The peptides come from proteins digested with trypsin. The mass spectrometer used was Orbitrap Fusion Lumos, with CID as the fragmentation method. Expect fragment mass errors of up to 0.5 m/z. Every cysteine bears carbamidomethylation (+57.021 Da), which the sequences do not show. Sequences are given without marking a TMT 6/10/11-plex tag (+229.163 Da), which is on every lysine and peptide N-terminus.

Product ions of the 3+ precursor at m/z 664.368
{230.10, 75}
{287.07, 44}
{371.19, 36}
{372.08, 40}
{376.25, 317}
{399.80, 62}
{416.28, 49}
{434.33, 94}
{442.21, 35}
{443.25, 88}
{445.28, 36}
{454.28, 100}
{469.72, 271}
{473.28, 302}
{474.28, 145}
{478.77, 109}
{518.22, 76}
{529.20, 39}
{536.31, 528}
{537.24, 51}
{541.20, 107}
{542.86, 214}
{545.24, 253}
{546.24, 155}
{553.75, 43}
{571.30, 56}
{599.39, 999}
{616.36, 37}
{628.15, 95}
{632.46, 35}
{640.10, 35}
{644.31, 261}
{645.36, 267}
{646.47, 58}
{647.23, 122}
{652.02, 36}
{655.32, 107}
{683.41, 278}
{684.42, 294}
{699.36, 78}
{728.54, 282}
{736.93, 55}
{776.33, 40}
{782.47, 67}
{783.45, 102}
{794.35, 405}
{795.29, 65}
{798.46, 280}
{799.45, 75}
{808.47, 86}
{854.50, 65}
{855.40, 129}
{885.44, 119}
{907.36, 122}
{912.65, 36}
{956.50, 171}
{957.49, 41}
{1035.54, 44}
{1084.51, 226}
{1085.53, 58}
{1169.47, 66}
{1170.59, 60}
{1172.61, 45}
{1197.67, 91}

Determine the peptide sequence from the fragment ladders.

In neutral form, the 3+ precursor at m/z 664.368 has a mass of 1990.082 Da.

y series, reading in from the C-terminus, initial value water plus a proton (19.018):
y1 376.25: +357.23 = K(+229.16)
y2 536.31: +160.06 = C(+57.02)
y4 794.35: +258.04 = perhaps E + E
y5 907.36: +113.01 = L/I
y6 1035.54: +128.18 = Q
Step from the final y ion to the whole peptide (MH+): 955.55 = a stretch that the mass alone does not identify

b fragments, read from the N-terminus, starting with one proton (1.007):
b2 442.21: +441.20 = a gap (could be D + P, or L/I + V, after taking off the terminal +229.16, in either order)
b3 571.30: +129.09 = E
b4 699.36: +128.06 = Q
b5 798.46: +99.10 = V
b6 885.44: +86.98 = S
b7 956.50: +71.06 = A
b8 1084.51: +128.01 = Q
b9 1197.67: +113.16 = L/I

Reading, N- to C-terminus: {441.20}EQVSAQL{258.04}CK (unresolved stretches are given as masses). Mass does not tell L from I, so L stands for either.

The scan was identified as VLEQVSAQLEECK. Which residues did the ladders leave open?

Gap 441.20 -> [TMT6plex]-VL (441.315)
Gap 258.04 -> EE (258.085)
Total: 1990.081 Da calculated, 1990.082 Da from the precursor.

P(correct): 99%
Annotated peaks: y1 = 376.25; b6-H2O++ = 434.33; b2 = 442.21; b6++ = 443.25; y5++ = 454.28; b7-H2O++ = 469.72; b7++ = 478.77; y2 = 536.31; y2 isotope = 537.24; b8++ = 542.86; y7-NH3++ or y7-H2O++ = 545.24; y7++ = 553.75; b3 = 571.30; b9++ = 599.39; y9++ or y3-H2O = 647.23; b10-H2O++ or b10-NH3++ = 655.32; b4 = 699.36; b11++ = 728.54; y4-H2O = 776.33; y4 = 794.35; y4 isotope = 795.29; b5 = 798.46; b12++ = 808.47; b6 = 885.44; y5 = 907.36; b7 = 956.50; b7 isotope = 957.49; y6 = 1035.54; b8 = 1084.51; b8 isotope = 1085.53; b9 = 1197.67